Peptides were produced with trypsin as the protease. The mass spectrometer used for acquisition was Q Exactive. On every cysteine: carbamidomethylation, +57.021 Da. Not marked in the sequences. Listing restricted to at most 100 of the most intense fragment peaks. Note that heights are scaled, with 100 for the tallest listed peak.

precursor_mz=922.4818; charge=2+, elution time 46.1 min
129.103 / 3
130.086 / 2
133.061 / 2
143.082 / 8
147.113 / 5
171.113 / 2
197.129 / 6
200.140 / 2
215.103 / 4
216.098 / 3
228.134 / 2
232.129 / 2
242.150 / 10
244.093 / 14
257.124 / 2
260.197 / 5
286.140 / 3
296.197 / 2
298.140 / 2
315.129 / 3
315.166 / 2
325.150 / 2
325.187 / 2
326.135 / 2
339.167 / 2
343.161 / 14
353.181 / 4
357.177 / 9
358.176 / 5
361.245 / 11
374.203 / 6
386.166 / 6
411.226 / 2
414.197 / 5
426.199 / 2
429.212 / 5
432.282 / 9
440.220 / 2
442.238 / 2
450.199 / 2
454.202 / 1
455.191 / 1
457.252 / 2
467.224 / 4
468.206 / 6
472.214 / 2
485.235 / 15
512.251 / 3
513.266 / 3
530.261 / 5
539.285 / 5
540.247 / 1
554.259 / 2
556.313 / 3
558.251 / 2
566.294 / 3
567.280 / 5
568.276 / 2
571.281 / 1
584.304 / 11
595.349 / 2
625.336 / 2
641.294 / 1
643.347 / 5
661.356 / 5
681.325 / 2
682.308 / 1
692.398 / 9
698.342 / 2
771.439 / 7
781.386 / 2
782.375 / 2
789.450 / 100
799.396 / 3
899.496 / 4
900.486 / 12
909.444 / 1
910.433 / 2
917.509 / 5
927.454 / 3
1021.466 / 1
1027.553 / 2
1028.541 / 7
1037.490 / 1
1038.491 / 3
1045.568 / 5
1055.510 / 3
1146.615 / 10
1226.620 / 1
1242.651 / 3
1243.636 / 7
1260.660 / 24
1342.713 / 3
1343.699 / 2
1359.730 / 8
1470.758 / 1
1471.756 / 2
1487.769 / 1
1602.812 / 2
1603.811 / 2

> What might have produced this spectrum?
AAVDQVNTQQPPYATLK
Estimated confidence: 99%
Other candidates: none

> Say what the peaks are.
129.103  y1-H2O+
130.086  y1-NH3+
143.082  b2+
147.113  y1+
171.113  internal-AV
200.140  internal-QV-CO
215.103  internal-VD
216.098  internal-NT
228.134  internal-QV
242.150  b3+
244.093  internal-DQ
257.124  internal-QQ
260.197  y2+
286.140  internal-AVD
315.166  internal-VNT
339.167  b4-H2O+
343.161  internal-VDQ
357.177  b4+
358.176  internal-PPY
361.245  y3+
414.197  internal-AVDQ
429.212  internal-PPYA
432.282  y4+
467.224  b5-H2O+
468.206  b5-NH3+
472.214  internal-NTQQ
485.235  b5+
530.261  internal-PPYAT
556.313  a6+
566.294  b6-H2O+
567.280  b6-NH3+
584.304  b6+
595.349  y5+
643.347  internal-PPYATL
681.325  b7-NH3+
692.398  y6+
698.342  b7+
771.439  y7-H2O+
781.386  b8-H2O+
782.375  b8-NH3+
789.450  y7+
799.396  b8+
899.496  y8-H2O+
900.486  y8-NH3+
909.444  b9-H2O+
910.433  b9-NH3+
917.509  y8+
927.454  b9+
1027.553  y9-H2O+
1028.541  y9-NH3+
1038.491  b10-NH3+
1045.568  y9+
1055.510  b10+
1146.615  y10+
1242.651  y11-H2O+
1243.636  y11-NH3+
1260.660  y11+
1359.730  y12+
1470.758  y13-NH3+
1471.756  y13-NH3+ isotope
1602.812  y14+
1603.811  y14+ isotope

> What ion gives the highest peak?
The m/z 789.450 peak is y7+, meaning the last 7 residues (PPYATLK), charge 1+.

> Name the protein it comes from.
Long-chain-fatty-acid--CoA ligase (MXAN_2959, Q1D855), residues 558 to 574.

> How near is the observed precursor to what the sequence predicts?
Expected m/z 922.4811; deviation +0.8 ppm.